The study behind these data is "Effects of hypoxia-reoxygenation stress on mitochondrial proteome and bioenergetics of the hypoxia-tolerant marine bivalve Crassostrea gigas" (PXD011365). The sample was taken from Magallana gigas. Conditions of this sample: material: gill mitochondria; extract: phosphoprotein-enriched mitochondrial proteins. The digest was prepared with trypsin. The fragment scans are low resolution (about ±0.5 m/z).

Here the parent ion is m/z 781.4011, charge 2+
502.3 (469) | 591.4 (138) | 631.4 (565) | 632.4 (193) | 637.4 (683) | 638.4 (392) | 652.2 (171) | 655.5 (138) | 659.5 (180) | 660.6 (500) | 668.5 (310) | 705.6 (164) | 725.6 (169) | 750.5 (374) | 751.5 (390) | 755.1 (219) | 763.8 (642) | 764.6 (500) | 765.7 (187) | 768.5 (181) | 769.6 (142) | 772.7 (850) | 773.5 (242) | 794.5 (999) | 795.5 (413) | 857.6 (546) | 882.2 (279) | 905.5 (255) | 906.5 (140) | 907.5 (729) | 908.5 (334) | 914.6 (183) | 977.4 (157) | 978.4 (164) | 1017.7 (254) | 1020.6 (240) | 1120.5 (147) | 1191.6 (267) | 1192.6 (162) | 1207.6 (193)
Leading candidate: ELQGNLLYENVNR, probability 99%
Calculated mass: 1560.7896 Da
Explained intensity: 52%
Backbone bonds with an ion: 7 of 12
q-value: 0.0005
Neutral mass: 1560.788 Da
Residues whose order the peaks leave open: E1-L2, G4-N5, N10-R13
Annotation:
502.3 (469) (y4) | 591.4 (138) (unknown) | 631.4 (565) (y5) | 632.4 (193) (y5 iso1) | 637.4 (683) (b6-H2O) | 638.4 (392) (unknown) | 652.2 (171) (unknown) | 655.5 (138) (b6) | 659.5 (180) (unknown) | 660.6 (500) (y11^2) | 668.5 (310) (unknown) | 705.6 (164) (unknown) | 725.6 (169) (unknown) | 750.5 (374) (unknown) | 751.5 (390) (unknown) | 755.1 (219) (unknown) | 763.8 (642) (unknown) | 764.6 (500) (unknown) | 765.7 (187) (unknown) | 768.5 (181) (b7) | 769.6 (142) (unknown) | 772.7 (850) (parent-H2O^2) | 773.5 (242) (unknown) | 794.5 (999) (y6) | 795.5 (413) (y6 iso1) | 857.6 (546) (unknown) | 882.2 (279) (unknown) | 905.5 (255) (unknown) | 906.5 (140) (unknown) | 907.5 (729) (y7) | 908.5 (334) (y7 iso1) | 914.6 (183) (b8-NH3) | 977.4 (157) (unknown) | 978.4 (164) (unknown) | 1017.7 (254) (unknown) | 1020.6 (240) (y8) | 1120.5 (147) (unknown) | 1191.6 (267) (y10) | 1192.6 (162) (y10 iso1) | 1207.6 (193) (unknown)